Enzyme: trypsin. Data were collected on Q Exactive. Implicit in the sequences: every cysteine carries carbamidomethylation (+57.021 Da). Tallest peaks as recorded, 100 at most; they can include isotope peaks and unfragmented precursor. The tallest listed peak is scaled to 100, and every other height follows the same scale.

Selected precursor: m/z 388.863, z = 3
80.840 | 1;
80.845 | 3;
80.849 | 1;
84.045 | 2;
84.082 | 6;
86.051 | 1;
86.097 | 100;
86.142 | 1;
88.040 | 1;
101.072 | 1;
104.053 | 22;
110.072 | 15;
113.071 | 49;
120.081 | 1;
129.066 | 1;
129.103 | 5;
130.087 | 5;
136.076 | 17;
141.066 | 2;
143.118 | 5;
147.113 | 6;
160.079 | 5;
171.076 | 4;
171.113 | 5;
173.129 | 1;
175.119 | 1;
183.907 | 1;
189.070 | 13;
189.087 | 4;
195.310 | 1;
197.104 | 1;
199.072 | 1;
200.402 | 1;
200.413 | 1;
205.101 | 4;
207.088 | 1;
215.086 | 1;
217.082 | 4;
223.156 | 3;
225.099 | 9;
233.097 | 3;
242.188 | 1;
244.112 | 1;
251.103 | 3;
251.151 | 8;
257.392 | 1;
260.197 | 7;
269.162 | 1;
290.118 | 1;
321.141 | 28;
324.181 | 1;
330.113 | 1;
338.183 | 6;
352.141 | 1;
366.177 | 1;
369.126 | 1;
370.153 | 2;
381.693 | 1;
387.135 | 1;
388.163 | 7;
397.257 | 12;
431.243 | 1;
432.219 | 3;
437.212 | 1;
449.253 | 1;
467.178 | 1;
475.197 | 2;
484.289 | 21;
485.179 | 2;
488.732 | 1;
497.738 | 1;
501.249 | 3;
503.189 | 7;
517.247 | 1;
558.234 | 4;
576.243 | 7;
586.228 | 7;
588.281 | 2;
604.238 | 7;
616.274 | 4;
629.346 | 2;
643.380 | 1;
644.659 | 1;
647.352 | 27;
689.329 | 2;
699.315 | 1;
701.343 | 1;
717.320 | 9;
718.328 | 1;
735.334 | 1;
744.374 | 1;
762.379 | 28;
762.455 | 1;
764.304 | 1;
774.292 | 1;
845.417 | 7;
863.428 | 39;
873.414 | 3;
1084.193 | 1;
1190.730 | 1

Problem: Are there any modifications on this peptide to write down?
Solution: No, none to report.

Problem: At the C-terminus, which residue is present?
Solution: Residue: lysine (K).

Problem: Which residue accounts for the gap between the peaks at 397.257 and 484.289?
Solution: The two peaks differ by 87.032; this matches serine (S), residue mass 87.032.

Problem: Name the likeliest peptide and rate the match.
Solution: LGMTDYSHLK, 0.99

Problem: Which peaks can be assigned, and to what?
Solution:
immonium K-17 84.082
immonium L/I 86.097
immonium D 88.040
immonium M 104.053
immonium H 110.072
y1-18 129.103
y1-17 130.087
immonium Y 136.076
a2 143.118
y1 147.113
b2 171.113
internal GM 189.070
internal TD-28 189.087
internal SH-28 197.104
internal TD-18 199.072
internal MT-28 205.101
internal SH-18 207.088
internal MT-18 215.086
internal TD 217.082
internal HL-28 223.156
internal SH 225.099
internal MT 233.097
y2-18 242.188
internal YS 251.103
internal HL 251.151
y2 260.197
internal GMT 290.118
y5^2 324.181
internal SHL 338.183
internal YSH-18 370.153
y6^2 381.693
internal YSH 388.163
y3 397.257
y7^2 432.219
internal TDYS 467.178
y4 484.289
y8-18^2 488.732
y8^2 497.738
internal YSHL 501.249
internal DYSH 503.189
y9-18^2 517.247
y5-18 629.346
y5 647.352
y6-18 744.374
y6 762.379
y7-18 845.417
y7 863.428